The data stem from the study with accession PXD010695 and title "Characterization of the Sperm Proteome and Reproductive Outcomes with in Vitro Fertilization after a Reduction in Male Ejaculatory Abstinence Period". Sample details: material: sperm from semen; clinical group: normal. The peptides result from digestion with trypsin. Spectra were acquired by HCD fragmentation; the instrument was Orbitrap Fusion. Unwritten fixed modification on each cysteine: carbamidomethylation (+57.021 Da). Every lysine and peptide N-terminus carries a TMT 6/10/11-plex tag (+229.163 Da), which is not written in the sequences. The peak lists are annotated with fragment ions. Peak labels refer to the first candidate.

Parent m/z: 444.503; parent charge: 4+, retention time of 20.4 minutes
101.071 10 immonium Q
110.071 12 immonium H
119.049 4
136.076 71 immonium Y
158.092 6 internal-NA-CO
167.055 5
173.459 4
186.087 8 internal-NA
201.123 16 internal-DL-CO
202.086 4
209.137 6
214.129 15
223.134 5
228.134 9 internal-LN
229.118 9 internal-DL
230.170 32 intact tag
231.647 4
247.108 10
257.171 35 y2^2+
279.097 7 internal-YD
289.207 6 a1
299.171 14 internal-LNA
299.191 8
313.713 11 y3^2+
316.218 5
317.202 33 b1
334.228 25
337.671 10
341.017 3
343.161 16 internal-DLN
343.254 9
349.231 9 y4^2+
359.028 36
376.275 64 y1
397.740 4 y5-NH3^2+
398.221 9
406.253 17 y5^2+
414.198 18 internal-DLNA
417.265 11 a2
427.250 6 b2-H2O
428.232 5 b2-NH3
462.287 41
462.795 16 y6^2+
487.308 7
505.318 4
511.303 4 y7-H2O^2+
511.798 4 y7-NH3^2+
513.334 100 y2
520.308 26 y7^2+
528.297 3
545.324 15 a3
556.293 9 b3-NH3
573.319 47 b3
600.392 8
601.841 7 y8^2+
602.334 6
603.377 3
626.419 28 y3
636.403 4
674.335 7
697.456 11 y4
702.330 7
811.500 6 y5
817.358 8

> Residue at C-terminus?
K (lysine).

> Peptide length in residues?
11 residues long.

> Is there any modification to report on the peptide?
No reportable modification.

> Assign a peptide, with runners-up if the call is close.
SQQYDLNALHK
Certainty: 0.99

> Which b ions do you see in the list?
b1 and b3.